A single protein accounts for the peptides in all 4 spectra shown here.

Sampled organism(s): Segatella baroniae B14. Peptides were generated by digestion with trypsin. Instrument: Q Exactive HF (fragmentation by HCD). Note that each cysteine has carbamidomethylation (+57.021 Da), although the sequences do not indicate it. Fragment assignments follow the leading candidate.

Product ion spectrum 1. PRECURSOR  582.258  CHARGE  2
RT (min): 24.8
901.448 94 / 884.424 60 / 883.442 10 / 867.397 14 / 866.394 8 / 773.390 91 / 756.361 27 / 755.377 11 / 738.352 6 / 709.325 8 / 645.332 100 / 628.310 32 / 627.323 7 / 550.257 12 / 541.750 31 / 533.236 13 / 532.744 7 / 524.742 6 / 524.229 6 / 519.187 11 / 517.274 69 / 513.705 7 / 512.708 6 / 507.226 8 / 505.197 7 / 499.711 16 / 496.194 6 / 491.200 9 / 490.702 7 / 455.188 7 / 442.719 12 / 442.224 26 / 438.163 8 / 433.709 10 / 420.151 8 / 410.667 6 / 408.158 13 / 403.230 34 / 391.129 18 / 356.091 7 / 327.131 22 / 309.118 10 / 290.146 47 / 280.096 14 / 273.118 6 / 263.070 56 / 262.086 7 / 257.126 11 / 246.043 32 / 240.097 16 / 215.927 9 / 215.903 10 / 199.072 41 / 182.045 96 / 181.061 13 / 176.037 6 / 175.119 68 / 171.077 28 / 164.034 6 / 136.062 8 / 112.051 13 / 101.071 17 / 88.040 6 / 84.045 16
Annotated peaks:
m/z 175.119: y1+
m/z 290.146: y2+
m/z 403.230: y3+
m/z 517.274: y4+
m/z 645.332: y5+
m/z 773.390: y6+
m/z 901.448: y7+
m/z 524.742: y8++
m/z 263.070: b2+
m/z 391.129: b3+
m/z 519.187: b4+
m/z 273.118: y2-NH3+
m/z 627.323: y5-H2O+
m/z 628.310: y5-NH3+
m/z 755.377: y6-H2O+
m/z 756.361: y6-NH3+
m/z 883.442: y7-H2O+
m/z 884.424: y7-NH3+
m/z 442.224: y7-H2O++
m/z 442.719: y7-NH3++
m/z 199.072: b2-CH4SO+
m/z 327.131: b3-CH4SO+
m/z 455.188: b4-CH4SO+
m/z 88.040: a1+
m/z 550.257: prec-CH4SO++
m/z 257.126: internal QQ
m/z 84.045: immonium Q-NH3
m/z 101.071: immonium Q
Rank 1: DM(ox)QQQNLDR
Reliability: 99%

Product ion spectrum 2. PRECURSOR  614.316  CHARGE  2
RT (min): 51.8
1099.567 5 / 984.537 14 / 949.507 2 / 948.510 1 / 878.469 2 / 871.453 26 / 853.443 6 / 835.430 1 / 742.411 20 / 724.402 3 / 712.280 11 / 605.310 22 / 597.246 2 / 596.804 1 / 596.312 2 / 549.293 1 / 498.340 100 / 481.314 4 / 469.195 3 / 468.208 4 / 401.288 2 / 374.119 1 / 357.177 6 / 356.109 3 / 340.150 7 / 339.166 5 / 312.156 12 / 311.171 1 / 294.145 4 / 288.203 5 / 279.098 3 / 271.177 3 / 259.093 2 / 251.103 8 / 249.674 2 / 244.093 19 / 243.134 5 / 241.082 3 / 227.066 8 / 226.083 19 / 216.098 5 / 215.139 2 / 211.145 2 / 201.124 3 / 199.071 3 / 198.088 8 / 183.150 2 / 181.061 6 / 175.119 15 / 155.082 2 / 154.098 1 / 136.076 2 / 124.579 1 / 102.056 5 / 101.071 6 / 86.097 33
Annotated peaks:
m/z 175.119: y1+
m/z 288.203: y2+
m/z 401.288: y3+
m/z 498.340: y4+
m/z 742.411: y6+
m/z 871.453: y7+
m/z 984.537: y8+
m/z 1099.567: y9+
m/z 244.093: b2+
m/z 357.177: b3+
m/z 271.177: y2-NH3+
m/z 481.314: y4-NH3+
m/z 724.402: y6-H2O+
m/z 853.443: y7-H2O+
m/z 226.083: b2-H2O+
m/z 227.066: b2-NH3+
m/z 339.166: b3-H2O+
m/z 340.150: b3-NH3+
m/z 468.208: b4-H2O+
m/z 469.195: b4-NH3+
m/z 597.246: b5-H2O+
m/z 712.280: b6-H2O+
m/z 101.071: a1+
m/z 216.098: a2+
m/z 605.310: prec-H2O++
m/z 183.150: internal PI-CO
m/z 211.145: internal PI
m/z 215.139: internal IE-CO
m/z 241.082: internal EE-H2O
m/z 243.134: internal IE
m/z 259.093: internal EE
m/z 356.109: internal EED-H2O
m/z 374.119: internal EED
m/z 86.097: immonium L/I
m/z 102.056: immonium E
Rank 1: QDIEEDPIIR
Reliability: 99%

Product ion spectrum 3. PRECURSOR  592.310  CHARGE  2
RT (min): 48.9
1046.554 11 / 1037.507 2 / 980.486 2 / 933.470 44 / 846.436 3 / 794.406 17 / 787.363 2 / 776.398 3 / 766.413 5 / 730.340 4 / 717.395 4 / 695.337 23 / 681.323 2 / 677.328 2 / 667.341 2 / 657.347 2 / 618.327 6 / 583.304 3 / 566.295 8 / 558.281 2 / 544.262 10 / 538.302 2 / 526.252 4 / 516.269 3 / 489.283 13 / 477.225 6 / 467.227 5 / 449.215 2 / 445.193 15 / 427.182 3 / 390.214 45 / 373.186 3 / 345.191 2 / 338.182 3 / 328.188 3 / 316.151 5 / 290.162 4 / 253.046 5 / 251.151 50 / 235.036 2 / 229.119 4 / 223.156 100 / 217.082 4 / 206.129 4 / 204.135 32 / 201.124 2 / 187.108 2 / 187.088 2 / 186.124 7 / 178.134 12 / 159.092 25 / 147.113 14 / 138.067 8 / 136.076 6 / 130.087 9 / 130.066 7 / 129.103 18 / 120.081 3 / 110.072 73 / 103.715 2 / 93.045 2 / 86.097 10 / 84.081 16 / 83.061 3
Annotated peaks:
m/z 147.113: y1+
m/z 204.135: y2+
m/z 390.214: y3+
m/z 489.283: y4+
m/z 618.327: y5+
m/z 717.395: y6+
m/z 846.436: y7+
m/z 933.470: y8+
m/z 1046.554: y9+
m/z 251.151: b2+
m/z 338.182: b3+
m/z 467.227: b4+
m/z 566.295: b5+
m/z 695.337: b6+
m/z 794.406: b7+
m/z 980.486: b8+
m/z 1037.507: b9+
m/z 129.103: y1-H2O+
m/z 130.087: y1-NH3+
m/z 186.124: y2-H2O+
m/z 187.108: y2-NH3+
m/z 373.186: y3-NH3+
m/z 449.215: b4-H2O+
m/z 677.328: b6-H2O+
m/z 776.398: b7-H2O+
m/z 223.156: a2+
m/z 538.302: a5+
m/z 667.341: a6+
m/z 766.413: a7+
m/z 583.304: prec-H2O++
m/z 201.124: internal IS
m/z 217.082: internal SE
m/z 229.119: internal EV
m/z 316.151: internal SEV
m/z 328.188: internal VEV
m/z 445.193: internal SEVE
m/z 84.081: immonium K-NH3
m/z 86.097: immonium L/I
m/z 110.072: immonium H
m/z 159.092: immonium W
Rank 1: HISEVEVWGK
Reliability: 99%

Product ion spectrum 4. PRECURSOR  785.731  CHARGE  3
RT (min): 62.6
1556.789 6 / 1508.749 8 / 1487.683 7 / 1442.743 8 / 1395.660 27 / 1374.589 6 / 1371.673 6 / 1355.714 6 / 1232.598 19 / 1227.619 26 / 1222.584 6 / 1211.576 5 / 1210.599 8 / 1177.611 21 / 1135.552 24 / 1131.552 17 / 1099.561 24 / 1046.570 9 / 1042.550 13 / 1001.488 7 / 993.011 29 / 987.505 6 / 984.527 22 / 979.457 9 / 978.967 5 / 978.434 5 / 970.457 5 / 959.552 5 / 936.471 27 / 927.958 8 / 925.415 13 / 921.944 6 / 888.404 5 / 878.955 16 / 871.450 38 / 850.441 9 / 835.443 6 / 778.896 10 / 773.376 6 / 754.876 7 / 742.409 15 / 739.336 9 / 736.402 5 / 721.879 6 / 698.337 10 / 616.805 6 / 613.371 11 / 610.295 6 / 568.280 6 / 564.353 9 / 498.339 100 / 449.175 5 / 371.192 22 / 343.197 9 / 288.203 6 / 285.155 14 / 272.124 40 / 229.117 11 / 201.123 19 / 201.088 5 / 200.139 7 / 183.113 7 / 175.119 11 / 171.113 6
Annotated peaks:
m/z 175.119: y1+
m/z 288.203: y2+
m/z 498.339: y4+
m/z 613.371: y5+
m/z 742.409: y6+
m/z 871.450: y7+
m/z 984.527: y8+
m/z 1099.561: y9+
m/z 1227.619: y10+
m/z 1355.714: y11+
m/z 1442.743: y12+
m/z 721.879: y12++
m/z 1556.789: y13+
m/z 778.896: y13++
m/z 835.443: y14++
m/z 878.955: y15++
m/z 936.471: y16++
m/z 993.011: y17++
m/z 1042.550: y18++
m/z 272.124: b3+
m/z 371.192: b4+
m/z 1371.673: b13+
m/z 1210.599: y10-NH3+
m/z 927.958: y16-NH3++
m/z 343.197: a4+
m/z 183.113: internal SL-H2O
m/z 201.088: internal AE
m/z 201.123: internal SL
m/z 229.117: internal EV
Rank 1: AAEVIDSLNSKQDIEEDPIIR
Reliability: 90%

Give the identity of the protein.
Uncharacterized protein (PBR_2493, D8DZD3).

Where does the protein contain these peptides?
HISEVEVWGK (98-107), DMQQQNLDR (108-116), AAEVIDSLNSKQDIEEDPIIR (156-176), QDIEEDPIIR (167-176).

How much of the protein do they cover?
40 of 197 residues; coverage 20%.